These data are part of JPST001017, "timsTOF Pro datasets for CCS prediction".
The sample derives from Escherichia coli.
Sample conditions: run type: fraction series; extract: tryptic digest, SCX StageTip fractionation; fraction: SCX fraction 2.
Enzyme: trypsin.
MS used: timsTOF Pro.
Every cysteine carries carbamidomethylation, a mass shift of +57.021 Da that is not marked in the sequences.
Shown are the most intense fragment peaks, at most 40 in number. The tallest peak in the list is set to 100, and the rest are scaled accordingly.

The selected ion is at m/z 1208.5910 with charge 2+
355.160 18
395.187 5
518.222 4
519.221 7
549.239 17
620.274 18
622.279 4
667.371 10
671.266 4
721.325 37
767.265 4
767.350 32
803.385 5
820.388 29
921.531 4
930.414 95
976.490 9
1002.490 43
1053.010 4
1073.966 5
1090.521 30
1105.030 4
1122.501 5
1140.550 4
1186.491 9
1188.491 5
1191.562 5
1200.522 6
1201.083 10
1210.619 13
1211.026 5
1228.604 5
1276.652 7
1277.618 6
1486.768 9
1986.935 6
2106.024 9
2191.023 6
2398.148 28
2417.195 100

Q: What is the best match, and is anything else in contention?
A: (pyro)-QVTTPEQYPLSVNGVVTACNQK
Est. probability: 0.99
Other candidates: none found

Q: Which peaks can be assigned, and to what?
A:
int. PEQ: 355.160
b_4-H2O: 395.187
int. PEQY: 518.222
y_4: 549.239
y_5: 620.274
y_6: 721.325
b_7: 767.350
y_7: 820.388
b_8: 930.414
y_9: 976.490
y_18 2+: 1002.490
y_19 2+: 1053.010
y_10: 1090.521
b_10: 1140.550
y_14: 1486.768
y_18-NH3: 1986.935

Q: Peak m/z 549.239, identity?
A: What appears at m/z 549.239 is y_4, namely the last 4 residues (CNQK), charge 1+.

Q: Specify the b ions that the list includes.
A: b7, b8 and b10.

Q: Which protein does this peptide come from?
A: UPF0502 protein YceH (yceH, Q8X8M9), residues 20 to 41.

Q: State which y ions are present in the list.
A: y4, y5, y6, y7, y9, y10, y14, y18 and y19.